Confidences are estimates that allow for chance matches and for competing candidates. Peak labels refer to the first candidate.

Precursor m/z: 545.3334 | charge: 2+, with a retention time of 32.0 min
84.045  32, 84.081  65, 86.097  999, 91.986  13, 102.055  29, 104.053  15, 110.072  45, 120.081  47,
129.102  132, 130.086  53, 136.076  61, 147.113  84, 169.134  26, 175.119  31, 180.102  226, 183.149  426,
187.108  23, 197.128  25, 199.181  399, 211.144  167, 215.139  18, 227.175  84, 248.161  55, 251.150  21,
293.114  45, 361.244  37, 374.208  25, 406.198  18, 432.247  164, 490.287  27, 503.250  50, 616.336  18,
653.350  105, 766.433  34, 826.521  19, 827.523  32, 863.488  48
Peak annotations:
y1 147.113
y2 248.161
y3 361.244
y4 490.287
y5 653.350
y6 766.433
y7 863.488
y7(2+) 432.247
b2 227.175
y1-18 129.102
y1-17 130.086
a2 199.181
int. LP-28 183.149
int. LT-18 197.128
int. LP 211.144
int. LT 215.139
int. YE 293.114
int. PIY 374.208
int. IYE 406.198
int. PIYE 503.250
int. PIYEL 616.336
immonium E-18 84.045
immonium K-17 84.081
immonium L/I 86.097
immonium E 102.055
immonium Y 136.076
First choice: ILPIYELTK, very high
Modifications: none | Elemental formula: C53H88N10O14 | Mass error: +3.8 ppm | Cleavages seen: 7 of 8 | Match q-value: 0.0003 | Stretches of unproven order: none

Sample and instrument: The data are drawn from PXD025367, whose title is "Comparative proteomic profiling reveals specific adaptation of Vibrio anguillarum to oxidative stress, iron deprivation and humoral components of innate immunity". The sample comes from Vibrio anguillarum. Digest: trypsin. Spectra were recorded on Q Exactive using HCD fragmentation.